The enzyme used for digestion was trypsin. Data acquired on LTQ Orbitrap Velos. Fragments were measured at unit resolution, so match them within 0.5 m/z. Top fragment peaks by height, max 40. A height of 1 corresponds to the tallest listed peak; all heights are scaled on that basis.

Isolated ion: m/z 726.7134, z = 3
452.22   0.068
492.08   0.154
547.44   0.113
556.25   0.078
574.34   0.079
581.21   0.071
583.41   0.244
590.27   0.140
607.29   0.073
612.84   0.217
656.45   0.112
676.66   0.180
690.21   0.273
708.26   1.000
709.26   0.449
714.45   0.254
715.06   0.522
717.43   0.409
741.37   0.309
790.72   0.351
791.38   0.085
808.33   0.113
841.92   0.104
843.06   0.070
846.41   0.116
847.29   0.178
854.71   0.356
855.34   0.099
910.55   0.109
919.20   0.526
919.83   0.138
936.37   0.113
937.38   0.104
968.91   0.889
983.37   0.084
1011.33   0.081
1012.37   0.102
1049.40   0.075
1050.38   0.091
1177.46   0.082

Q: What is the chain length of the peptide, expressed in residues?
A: The peptide is 17 residues long.

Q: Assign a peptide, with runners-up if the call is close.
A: {"QLVEQVEQIQK[+8.0142]EQNYQR[+10.0083]": "99%"}

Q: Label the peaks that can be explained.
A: 452.22 b4-H2O, 547.44 y8-H2O^2, 556.25 y8^2, 581.21 b5-NH3, 590.27 y4, 612.84 y9^2, 676.66 y10^2, 741.37 y11^2, 790.72 y12^2, 808.33 b7-H2O, 847.29 y6, 854.71 y13^2, 910.55 y14-H2O^2, 919.20 y14^2, 968.91 y15^2, 983.37 y7

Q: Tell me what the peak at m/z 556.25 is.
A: The ion observed at m/z 556.25 is y8^2. It represents the last 8 residues (QKEQNYQR), charge 2+.